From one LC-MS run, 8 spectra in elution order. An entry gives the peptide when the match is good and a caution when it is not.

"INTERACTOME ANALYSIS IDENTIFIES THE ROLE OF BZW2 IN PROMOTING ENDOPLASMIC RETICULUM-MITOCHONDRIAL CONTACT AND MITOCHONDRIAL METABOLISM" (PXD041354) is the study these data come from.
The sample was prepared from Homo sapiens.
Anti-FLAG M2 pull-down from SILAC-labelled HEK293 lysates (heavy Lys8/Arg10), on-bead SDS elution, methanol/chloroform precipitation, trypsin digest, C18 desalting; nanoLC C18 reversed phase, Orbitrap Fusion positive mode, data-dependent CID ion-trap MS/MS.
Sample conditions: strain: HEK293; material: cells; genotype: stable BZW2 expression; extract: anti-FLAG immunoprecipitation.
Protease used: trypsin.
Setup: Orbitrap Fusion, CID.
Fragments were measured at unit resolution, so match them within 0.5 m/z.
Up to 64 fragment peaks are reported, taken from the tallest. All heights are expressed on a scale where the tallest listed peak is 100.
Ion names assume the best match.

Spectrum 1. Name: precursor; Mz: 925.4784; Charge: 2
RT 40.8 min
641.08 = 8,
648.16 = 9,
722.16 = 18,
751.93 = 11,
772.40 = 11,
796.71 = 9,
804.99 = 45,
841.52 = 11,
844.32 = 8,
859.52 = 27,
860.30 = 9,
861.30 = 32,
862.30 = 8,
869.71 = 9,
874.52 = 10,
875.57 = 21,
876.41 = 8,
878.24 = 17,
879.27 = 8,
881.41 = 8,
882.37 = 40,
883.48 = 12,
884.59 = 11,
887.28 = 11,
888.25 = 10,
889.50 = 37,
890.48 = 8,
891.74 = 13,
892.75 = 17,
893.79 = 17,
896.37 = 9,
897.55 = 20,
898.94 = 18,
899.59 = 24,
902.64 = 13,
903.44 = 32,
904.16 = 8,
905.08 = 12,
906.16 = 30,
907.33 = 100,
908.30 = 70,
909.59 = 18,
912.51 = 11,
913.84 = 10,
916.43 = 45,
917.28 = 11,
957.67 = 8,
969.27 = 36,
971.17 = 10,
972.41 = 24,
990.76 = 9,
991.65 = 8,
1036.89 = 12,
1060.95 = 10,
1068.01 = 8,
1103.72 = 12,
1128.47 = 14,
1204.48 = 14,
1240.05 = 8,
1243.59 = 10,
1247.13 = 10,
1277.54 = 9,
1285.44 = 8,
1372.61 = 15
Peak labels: 641.08 -> y(6), 772.40 -> y(7) +M, 859.52 -> y(8) +S, 972.41 -> y(9) +L, 1128.47 -> y(11) +GV, 1243.59 -> y(12) +D, 1372.61 -> y(13) +E, 804.99 -> y(15)^2 +HV, 722.16 -> b(6), 878.24 -> b(8) +GV, 861.30 -> b(8)-NH3, 916.43 -> prec-H2O^2, 862.30 -> b(8)-NH3+i, 879.27 -> b(8)+i
Candidate peptides:
1. LQHVEDGVLSMQVASAR(+10) (confidence 99%)
Mods: a heavy SILAC label on R17 | Molecular formula: C71[13C]6H130N20[15N]4O26S | Explained intensity: 25% | Protein match: Cytoskeleton-associated protein 4 (CKAP4, Q07065) | Neutral mass: 1848.942 Da

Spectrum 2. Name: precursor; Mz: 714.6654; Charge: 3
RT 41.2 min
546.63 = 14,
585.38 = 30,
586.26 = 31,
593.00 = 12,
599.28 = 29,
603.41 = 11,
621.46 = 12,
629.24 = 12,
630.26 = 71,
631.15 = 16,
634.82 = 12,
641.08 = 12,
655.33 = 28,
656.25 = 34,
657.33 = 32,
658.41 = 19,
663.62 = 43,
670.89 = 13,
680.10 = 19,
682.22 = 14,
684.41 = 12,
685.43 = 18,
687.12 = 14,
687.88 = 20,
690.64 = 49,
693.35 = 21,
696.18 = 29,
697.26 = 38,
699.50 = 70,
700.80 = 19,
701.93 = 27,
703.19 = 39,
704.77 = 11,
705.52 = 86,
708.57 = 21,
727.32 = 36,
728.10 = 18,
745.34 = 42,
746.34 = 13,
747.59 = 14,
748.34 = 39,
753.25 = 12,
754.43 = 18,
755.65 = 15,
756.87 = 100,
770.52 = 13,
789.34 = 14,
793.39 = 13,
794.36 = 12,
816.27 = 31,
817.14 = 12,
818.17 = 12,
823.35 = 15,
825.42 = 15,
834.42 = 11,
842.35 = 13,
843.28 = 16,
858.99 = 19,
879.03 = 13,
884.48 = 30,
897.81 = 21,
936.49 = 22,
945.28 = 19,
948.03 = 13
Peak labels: 630.26 -> y(5), 745.34 -> y(6) +D, 816.27 -> y(7) +A, 945.28 -> y(8) +E, 823.35 -> b(7), 936.49 -> b(8) +L, 663.62 -> b(11)^2 +NM(ox)E, 699.50 -> b(12)^2 +A, 756.87 -> b(13)^2 +D, 631.15 -> y(5)+i, 746.34 -> y(6)+i, 817.14 -> y(7)+i
Candidate peptides:
1. SELHIENLNM(ox)EADPGQYR(+10) (confidence 90%)
Mods: oxidation on M10 and a heavy SILAC label on R18 | Molecular formula: C83[13C]6H138N22[15N]4O33S | Explained intensity: 29% | Protein match: Basigin (BSG, P35613) | Neutral mass: 2140.974 Da

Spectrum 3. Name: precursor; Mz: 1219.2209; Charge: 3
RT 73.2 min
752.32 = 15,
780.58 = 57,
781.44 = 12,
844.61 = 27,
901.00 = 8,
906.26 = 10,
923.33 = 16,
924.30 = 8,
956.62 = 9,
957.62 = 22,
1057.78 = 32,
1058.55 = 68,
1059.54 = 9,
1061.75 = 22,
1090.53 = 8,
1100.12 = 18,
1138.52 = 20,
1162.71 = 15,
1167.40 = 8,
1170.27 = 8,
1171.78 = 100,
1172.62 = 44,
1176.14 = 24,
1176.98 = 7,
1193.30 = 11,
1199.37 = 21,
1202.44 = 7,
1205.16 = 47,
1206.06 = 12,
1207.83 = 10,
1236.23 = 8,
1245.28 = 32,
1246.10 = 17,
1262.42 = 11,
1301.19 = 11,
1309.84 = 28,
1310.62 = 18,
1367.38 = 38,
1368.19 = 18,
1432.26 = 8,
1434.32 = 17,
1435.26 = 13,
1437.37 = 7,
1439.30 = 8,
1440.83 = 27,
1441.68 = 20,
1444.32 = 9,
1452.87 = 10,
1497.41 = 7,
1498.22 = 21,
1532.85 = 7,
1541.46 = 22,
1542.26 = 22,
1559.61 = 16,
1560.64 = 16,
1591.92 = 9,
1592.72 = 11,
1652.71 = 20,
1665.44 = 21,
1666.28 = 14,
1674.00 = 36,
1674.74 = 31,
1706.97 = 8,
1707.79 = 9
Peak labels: 752.32 -> y(6), 1090.53 -> y(9) +SNH, 1262.42 -> y(11) +AT, 1559.61 -> y(14) +PTV, 780.58 -> y(14)^2, 844.61 -> y(15)^2 +K, 901.00 -> y(16)^2 +L, 957.62 -> y(17)^2 +I, 1058.55 -> y(19)^2 +SD, 1171.78 -> y(21)^2 +PE, 1245.28 -> y(22)^2 +F, 1309.84 -> y(23)^2 +E, 1367.38 -> y(24)^2 +D, 1440.83 -> y(25)^2 +F, 1541.46 -> y(27)^2 +SN, 1591.92 -> y(28)^2 +T, 1061.75 -> y(28)^3, 1100.12 -> y(29)^3 +D, 1706.97 -> y(30)^2 +D, 1138.52 -> y(30)^3, 1176.14 -> y(31)^3 +I, 923.33 -> b(8), 1167.40 -> b(10) +DE, 1452.87 -> b(26)^2, 1674.00 -> b(30)^2, 1162.71 -> y(21)-H2O^2, 1236.23 -> y(22)-H2O^2, 924.30 -> b(8)+i, 1560.64 -> y(14)+i
Candidate peptides:
1. (carb)-SIDDTSNFDEFPESDILKPTVATSNHPETDYK (confidence 80%)
Neutral mass: 3654.641 Da

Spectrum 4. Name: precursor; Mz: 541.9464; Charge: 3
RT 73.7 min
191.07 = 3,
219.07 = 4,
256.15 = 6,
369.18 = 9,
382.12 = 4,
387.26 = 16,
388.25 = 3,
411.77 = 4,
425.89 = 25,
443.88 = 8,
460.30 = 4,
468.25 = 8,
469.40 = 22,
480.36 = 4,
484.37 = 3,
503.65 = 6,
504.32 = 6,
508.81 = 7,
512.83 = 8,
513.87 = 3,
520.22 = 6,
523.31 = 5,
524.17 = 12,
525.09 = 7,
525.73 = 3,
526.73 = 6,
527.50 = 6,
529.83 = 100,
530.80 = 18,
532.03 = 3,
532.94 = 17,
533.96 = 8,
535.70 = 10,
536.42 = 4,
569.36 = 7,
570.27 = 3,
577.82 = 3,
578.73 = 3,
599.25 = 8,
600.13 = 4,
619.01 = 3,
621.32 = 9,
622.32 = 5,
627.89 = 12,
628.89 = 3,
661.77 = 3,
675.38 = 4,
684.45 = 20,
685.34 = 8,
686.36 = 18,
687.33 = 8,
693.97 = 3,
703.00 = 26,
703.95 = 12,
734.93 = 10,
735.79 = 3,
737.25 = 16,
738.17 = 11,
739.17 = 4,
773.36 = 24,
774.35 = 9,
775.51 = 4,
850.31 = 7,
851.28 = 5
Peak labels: 686.36 -> y(7), 773.36 -> y(8) +S, 387.26 -> y(8)^2, 443.88 -> y(9)^2 +L, 703.00 -> y(13)^2, 219.07 -> b(2) +M(ox)A, 737.25 -> b(6), 369.18 -> b(6)^2, 850.31 -> b(7) +L, 425.89 -> b(7)^2, 469.40 -> b(8)^2 +S, 524.17 -> b(9)-H2O^2, 191.07 -> a(2), 535.70 -> prec-H2O^3, 687.33 -> y(7)+i, 774.35 -> y(8)+i
Candidate peptides:
1. M(ox)AFEELLSQVGGLGR picked at isotope +1 (confidence 55%)
Neutral mass: 1622.817 Da (M+1 peak)

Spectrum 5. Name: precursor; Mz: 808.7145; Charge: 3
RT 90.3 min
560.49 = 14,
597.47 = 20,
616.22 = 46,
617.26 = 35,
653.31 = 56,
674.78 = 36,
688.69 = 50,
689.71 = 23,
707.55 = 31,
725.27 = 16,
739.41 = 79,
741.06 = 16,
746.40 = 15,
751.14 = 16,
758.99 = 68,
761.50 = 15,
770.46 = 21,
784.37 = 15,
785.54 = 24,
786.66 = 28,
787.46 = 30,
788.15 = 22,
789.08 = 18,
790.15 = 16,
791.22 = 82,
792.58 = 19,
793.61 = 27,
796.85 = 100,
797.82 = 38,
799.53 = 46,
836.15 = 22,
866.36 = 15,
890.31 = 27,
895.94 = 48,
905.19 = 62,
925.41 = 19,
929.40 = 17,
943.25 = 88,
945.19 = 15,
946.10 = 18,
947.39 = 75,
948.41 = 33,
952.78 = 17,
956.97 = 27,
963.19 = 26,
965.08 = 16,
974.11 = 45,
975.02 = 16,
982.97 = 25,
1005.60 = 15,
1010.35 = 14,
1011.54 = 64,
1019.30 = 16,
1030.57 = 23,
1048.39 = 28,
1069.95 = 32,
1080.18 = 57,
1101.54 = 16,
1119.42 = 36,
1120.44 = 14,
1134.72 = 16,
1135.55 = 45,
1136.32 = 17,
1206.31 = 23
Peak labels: 617.26 -> y(5), 890.31 -> y(7) +SW, 1048.39 -> y(9) +TG, 796.85 -> y(15)^2, 905.19 -> y(17)^2 +TD, 982.97 -> y(19)^2 +GV, 616.22 -> b(6), 653.31 -> b(13)^2, 688.69 -> b(14)^2 +A, 1005.60 -> b(20)^2, 1135.55 -> b(22)^2 +FL, 758.99 -> b(16)-H2O^2, 1069.95 -> b(21)-H2O^2, 739.41 -> y(14)^2 or b(15)^2, 929.40 -> y(8)-H2O or b(9)-H2O, 947.39 -> y(8) or b(9), 1119.42 -> y(10) or y(21)^2
Candidate peptides:
1. VSC(cam)LGVTDDGMAVATGSWDSFLK(+8) (confidence 90%)
Mods: carbamidomethylation on C3 and a heavy SILAC label on K23 | Molecular formula: C98[13C]6H162N24[15N]2O36S2 | Explained intensity: 39% | Neutral mass: 2423.122 Da

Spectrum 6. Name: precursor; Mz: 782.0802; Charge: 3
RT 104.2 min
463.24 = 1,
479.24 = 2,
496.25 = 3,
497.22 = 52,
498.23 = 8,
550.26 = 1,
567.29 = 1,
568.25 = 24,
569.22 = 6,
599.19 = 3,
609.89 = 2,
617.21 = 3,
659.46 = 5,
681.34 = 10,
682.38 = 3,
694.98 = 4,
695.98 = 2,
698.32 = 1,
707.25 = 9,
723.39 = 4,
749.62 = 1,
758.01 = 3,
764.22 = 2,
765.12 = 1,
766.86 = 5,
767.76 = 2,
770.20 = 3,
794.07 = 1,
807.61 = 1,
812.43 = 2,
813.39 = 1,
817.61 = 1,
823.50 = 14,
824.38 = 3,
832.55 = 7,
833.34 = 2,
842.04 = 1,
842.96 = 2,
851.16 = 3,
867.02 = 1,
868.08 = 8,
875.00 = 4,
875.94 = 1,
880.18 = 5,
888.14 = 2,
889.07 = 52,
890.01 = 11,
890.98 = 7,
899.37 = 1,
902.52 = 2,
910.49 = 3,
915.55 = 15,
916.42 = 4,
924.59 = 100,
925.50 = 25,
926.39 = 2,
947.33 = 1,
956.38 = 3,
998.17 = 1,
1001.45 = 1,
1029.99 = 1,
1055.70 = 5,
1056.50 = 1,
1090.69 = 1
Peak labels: 497.22 -> y(5), 568.25 -> y(6) +A, 681.34 -> y(7) +L, 956.38 -> y(10) +GSM, 617.21 -> b(5), 609.89 -> b(10)^2, 659.46 -> b(11)^2 +V, 694.98 -> b(12)^2 +A, 723.39 -> b(13)^2 +G, 766.86 -> b(14)^2 +S, 832.55 -> b(15)^2 +M, 889.07 -> b(16)^2 +L, 924.59 -> b(17)^2 +A, 599.19 -> b(5)-H2O, 823.50 -> b(15)-H2O^2, 569.22 -> y(6)+i, 682.38 -> y(7)+i
Candidate peptides:
1. R(+10)YADTLFDILVAGSMLAPGGTR(+10) (confidence 99%)
Mods: a heavy SILAC label on R1 and a heavy SILAC label on R22 | Molecular formula: C91[13C]12H166N20[15N]8O31S | Explained intensity: 65% | Protein match: eIF5-mimic protein 1 (BZW2, Q9Y6E2) | Neutral mass: 2343.219 Da

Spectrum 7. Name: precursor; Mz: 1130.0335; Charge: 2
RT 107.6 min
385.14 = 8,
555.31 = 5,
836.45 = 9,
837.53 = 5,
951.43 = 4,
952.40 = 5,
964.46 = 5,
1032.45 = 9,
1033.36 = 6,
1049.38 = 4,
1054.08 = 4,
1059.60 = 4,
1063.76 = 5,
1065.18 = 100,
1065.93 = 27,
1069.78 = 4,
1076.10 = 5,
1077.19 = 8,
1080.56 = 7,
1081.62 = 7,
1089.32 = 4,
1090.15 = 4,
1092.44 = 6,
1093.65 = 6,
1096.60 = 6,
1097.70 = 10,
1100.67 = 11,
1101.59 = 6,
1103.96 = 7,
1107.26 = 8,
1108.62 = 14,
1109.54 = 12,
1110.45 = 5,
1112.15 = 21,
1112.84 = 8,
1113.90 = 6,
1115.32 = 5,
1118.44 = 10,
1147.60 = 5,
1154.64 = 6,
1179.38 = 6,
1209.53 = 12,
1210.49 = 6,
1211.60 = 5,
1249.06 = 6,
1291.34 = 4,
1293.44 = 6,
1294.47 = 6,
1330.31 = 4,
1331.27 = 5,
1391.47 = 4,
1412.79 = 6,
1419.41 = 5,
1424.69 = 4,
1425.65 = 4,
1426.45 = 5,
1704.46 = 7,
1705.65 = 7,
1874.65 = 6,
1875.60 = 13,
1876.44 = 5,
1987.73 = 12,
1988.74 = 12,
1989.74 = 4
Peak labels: 385.14 -> y(3) +IPR, 555.31 -> y(5) +GI, 836.45 -> y(8) +PLA, 951.43 -> y(9) +D, 1080.56 -> y(10) +E, 1209.53 -> y(11) +E, 1065.18 -> y(18)^2, 1179.38 -> b(9), 1704.46 -> b(14), 1874.65 -> b(16) +GI, 1987.73 -> b(17) +I, 1032.45 -> b(8)-H2O, 1291.34 -> b(10)-NH3, 837.53 -> y(8)+i, 1210.49 -> y(11)+i, 1705.65 -> b(14)+i, 1988.74 -> b(17)+i
Candidate peptides:
1. (carb)-SPNEEYTWEEDPLAGIIPR (confidence 40%)
Neutral mass: 2258.052 Da

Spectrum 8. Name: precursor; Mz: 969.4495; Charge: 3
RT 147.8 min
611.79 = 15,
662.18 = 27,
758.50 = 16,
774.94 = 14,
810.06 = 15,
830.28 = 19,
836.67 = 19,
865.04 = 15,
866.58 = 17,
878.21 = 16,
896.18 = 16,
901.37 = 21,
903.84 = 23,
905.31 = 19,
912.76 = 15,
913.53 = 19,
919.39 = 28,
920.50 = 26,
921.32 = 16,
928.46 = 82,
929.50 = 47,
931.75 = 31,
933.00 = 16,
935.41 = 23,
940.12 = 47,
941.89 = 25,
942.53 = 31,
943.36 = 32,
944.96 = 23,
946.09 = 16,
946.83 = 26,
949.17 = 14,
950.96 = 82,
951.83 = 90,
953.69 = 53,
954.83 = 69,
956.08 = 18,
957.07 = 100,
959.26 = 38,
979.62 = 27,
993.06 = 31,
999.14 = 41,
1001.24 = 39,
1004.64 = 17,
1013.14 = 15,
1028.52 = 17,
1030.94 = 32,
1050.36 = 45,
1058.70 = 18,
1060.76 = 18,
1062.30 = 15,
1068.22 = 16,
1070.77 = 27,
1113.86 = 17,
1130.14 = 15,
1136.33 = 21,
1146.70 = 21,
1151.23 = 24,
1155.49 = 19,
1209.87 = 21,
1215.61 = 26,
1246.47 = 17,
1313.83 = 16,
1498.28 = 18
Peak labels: 1068.22 -> y(8), 1155.49 -> y(9) +S, 830.28 -> y(14)^2, 928.46 -> y(16)^2 +PV, 993.06 -> y(17)^2 +E, 1028.52 -> y(18)^2 +A, 1151.23 -> y(21)^2 +GST, 1050.36 -> b(11), 1246.47 -> b(13) +PV, 774.94 -> b(16)^2 +SQS, 1058.70 -> b(21)^2, 1215.61 -> b(23)^2 +QW, 935.41 -> y(7)-H2O, 662.18 -> y(5) or b(7), 919.39 -> b(19)^2 or y(16)-H2O^2
Candidate peptides:
1. SIFSGIGSTAEPVSQSTTSDYQWDVSR picked at isotope +1 (confidence 70%)
Neutral mass: 2905.327 Da (M+1 peak)